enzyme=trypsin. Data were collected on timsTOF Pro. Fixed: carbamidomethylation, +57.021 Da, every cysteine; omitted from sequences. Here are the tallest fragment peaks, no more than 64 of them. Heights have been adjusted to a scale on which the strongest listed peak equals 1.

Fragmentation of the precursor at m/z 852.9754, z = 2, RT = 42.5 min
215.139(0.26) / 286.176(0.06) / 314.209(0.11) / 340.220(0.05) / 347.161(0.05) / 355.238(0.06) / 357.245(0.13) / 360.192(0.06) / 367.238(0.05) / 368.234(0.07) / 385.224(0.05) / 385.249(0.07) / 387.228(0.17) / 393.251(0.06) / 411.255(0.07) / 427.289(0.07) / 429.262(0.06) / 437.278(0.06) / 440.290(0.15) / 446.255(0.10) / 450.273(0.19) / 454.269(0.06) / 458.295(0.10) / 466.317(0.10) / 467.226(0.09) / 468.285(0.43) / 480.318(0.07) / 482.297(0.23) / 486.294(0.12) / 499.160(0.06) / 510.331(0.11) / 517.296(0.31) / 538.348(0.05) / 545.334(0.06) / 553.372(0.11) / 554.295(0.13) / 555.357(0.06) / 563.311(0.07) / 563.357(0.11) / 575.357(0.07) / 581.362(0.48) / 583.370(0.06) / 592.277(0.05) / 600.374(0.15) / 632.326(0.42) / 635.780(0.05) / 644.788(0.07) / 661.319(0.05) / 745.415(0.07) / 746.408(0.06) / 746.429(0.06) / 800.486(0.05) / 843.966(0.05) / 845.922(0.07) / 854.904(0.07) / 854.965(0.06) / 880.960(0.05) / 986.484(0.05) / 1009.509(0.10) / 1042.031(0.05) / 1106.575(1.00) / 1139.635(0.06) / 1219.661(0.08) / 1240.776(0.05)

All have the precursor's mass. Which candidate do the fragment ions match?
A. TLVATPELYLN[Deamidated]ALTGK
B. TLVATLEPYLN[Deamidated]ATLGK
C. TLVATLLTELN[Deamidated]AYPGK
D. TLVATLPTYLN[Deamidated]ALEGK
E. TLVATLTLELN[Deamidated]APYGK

D = TLVATLPTYLN[Deamidated]ALEGK. Matched b and y ions stand at 5 for A, 6 for B, 6 for C, 11 for D and 6 for E.

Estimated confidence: high, 99%
Peak labels: 446.255 -> y(4), 517.296 -> y(5), 632.326 -> y(6), 745.415 -> y(7), 1009.509 -> y(9), 1106.575 -> y(10), 1219.661 -> y(11), 215.139 -> b(2), 314.209 -> b(3), 385.249 -> b(4), 486.294 -> b(5), 367.238 -> b(4)-H2O, 468.285 -> b(5)-H2O, 581.362 -> b(6)-H2O, 458.295 -> a(5), 843.966 -> parent-H2O++, 286.176 -> int(ATL), 661.319 -> int(PTYLN[Deamidated]A)